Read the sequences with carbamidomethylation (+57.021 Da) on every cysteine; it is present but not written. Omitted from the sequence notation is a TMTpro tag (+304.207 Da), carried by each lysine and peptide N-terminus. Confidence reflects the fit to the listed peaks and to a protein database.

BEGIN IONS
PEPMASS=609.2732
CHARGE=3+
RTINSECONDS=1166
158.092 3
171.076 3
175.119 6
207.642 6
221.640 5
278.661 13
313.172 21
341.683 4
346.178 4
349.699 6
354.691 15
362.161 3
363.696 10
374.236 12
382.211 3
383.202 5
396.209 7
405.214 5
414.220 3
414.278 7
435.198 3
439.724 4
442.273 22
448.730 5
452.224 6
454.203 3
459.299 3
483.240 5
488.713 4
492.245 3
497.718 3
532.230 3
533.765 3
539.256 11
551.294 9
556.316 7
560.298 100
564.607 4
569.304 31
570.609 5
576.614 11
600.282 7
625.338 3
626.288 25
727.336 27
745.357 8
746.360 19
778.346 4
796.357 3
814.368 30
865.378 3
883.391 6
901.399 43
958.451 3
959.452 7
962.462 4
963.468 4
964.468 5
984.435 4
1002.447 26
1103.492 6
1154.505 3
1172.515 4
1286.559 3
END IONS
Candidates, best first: {"HNS[Phospho]TTSSTSSGGYR": "99%"}
PTMs: phosphorylation on S3
Formula: C64[13C]7H114N21[15N]2O31P
Calculated mass: 1824.7964 Da
Cleavages seen: 11 of 13
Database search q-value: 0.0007
Protein: Abl interactor 1 (ABI1, Q8IZP0)
Residues: 321-334
Species: Homo sapiens
Neutral mass: 1824.798 Da
What each peak is:
158.09 y1-NH3
175.12 y1
221.64 b1 2+
278.66 b2 2+
313.17 b3-H3PO4 2+
362.16 b3 2+
363.70 b4-H3PO4 2+
414.22 b5-H3PO4 2+
414.28 a1
435.20 y4-NH3
442.27 b1
452.22 y4
454.20 b5-H2O 2+
497.72 b6-H2O 2+
539.26 y5
556.32 b2
576.61 p-H3PO4 3+
625.34 b3-H3PO4
626.29 y6
727.34 y7
796.36 y8-H2O
814.37 y8
883.39 y9-H2O
901.40 y9
984.44 y10-H2O
1002.45 y10
1103.49 y11
1172.52 y12-H3PO4
1286.56 y13-H3PO4

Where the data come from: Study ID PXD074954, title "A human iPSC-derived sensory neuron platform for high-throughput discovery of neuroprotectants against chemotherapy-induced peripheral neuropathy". The origin of the sample is Homo sapiens. The study builds a human iPSC-derived sensory neuron model of paclitaxel-induced axon degeneration and screens kinase inhibitors for neuroprotection, identifying STE20 kinases (MAP4K4, MINK1, TNIK) as targets. This dataset holds the 24 high-pH reversed-phase fractions of one TMTpro 18plex phosphoproteome multiplex, in which the compared conditions are mixed within each run. Sample conditions: run type: fraction series; extract: Fe-NTA phosphopeptide enrichment; fraction: 19. The enzyme used for digestion was trypsin. Peptides were fragmented with HCD and the spectra were recorded on Orbitrap Ascend.